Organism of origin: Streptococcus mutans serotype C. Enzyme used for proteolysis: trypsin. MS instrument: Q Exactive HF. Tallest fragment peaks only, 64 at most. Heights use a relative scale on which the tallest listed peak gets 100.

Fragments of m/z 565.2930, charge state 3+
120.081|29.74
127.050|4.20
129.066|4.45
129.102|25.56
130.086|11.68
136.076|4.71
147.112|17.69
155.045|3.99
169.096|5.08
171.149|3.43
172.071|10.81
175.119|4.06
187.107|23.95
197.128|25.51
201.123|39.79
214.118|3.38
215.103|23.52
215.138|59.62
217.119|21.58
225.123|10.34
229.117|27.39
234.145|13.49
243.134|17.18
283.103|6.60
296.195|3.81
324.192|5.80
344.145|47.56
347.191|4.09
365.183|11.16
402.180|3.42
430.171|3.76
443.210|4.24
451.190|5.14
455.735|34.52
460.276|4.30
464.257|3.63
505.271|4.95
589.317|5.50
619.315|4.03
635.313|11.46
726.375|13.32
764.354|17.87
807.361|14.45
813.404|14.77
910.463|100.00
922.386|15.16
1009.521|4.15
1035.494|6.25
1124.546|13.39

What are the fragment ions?
y1 +K at 147.112, y3 +AE at 347.191, y4 +L at 460.276, y5 +E at 589.317, y6 +H at 726.375, y7 +S at 813.404, y8 +P at 910.463, y8²⁺ at 455.735, y9 +V at 1009.521, y9²⁺ at 505.271, y10 +D at 1124.546, y11²⁺ +I at 619.315, b2 +EL at 243.134, y1-H2O at 129.102, y1-NH3 at 130.086, b2-H2O at 225.123, b3-H2O at 324.192, a2 at 215.138, internal VD-CO at 187.107, internal VP at 197.128, internal DI-CO at 201.123, internal VD at 215.103, internal DI at 229.117, internal DID at 344.145, internal VDID at 443.210, internal PSHE at 451.190, internal PSHELA at 635.313

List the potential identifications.
ELVDIDVPSHELAEK, 0.99

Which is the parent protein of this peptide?
Phenylalanine--tRNA ligase beta subunit (pheT, Q8CWX2), residues 10 to 24.

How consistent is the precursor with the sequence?
Taking 565.2930 as the calculated m/z, the error equals +0.1 ppm.